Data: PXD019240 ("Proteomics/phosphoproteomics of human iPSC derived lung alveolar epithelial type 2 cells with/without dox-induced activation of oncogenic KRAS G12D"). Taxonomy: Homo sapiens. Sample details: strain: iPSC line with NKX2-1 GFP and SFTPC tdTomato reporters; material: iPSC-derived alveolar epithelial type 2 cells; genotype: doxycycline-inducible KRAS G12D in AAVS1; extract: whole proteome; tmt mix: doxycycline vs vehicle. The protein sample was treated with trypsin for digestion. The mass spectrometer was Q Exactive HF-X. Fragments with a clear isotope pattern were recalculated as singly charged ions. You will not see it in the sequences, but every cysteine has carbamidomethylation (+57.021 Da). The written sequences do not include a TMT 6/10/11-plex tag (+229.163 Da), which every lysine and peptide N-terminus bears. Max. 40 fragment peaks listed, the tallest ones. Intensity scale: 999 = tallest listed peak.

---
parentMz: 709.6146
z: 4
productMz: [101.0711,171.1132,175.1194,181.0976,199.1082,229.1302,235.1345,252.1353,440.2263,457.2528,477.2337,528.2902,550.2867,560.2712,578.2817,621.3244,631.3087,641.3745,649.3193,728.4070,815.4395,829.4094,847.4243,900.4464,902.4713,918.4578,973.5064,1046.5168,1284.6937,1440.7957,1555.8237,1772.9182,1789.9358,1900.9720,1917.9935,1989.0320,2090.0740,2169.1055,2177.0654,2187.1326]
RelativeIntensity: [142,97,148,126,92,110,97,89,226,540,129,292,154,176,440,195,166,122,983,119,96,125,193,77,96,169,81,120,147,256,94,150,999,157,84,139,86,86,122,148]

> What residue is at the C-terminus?
Arginine, written R.

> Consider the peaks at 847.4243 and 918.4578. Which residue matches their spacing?
Gap: 71.0335 | Match: alanine (A) | Residue mass: 71.0371

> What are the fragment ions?
y_1+ +R 175.1194 | y_4+ +PGQ 457.2528 | y_4++ 229.1302 | y_5+ +A 528.2902 | y_6+ +L 641.3745 | y_7+ +S 728.4070 | y_8+ +S 815.4395 | y_9+ +S 902.4713 | y_10+ +A 973.5064 | y_13+ +PLT 1284.6937 | y_14+ +R 1440.7957 | y_15+ +D 1555.8237 | y_17+ +PH 1789.9358 | y_18+ +Q 1917.9935 | y_19+ +A 1989.0320 | y_20+ +T 2090.0740 | y_21+ +P 2187.1326 | b_2+ +SC 477.2337 | b_3+ +T 578.2817 | b_4+ +A 649.3193 | b_6+ +PT 847.4243 | b_7+ +A 918.4578 | b_8+ +Q 1046.5168 | y_4-NH3+ 440.2263 | y_17-NH3+ 1772.9182 | y_18-NH3+ 1900.9720 | y_21-H2O+ 2169.1055 | b_3-H2O+ 560.2712 | b_4-H2O+ 631.3087 | b_6-H2O+ 829.4094 | b_7-H2O+ 900.4464 | b_19-H2O+ 2177.0654 | a_3+ 550.2867 | a_4+ 621.3244 | int(PT-CO) 171.1132 | int(PT-H2O) 181.0976 | int(PT) 199.1082 | Imm-Q 101.0711

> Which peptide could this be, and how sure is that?
* SCTAPTAQPHDRPLTASSSLAPGQR (confidence 0.99)

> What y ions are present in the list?
y1, y4, y5, y6, y7, y8, y9, y10, y13, y14, y15, y17, y18, y19, y20 and y21.

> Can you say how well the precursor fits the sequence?
With a calculated m/z of 709.6147, the error comes to -0.1 ppm.

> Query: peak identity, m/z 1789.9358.
For m/z 1789.9358, the assignment is y_17+: the last 17 residues (PHDRPLTASSSLAPGQR), charge 1+.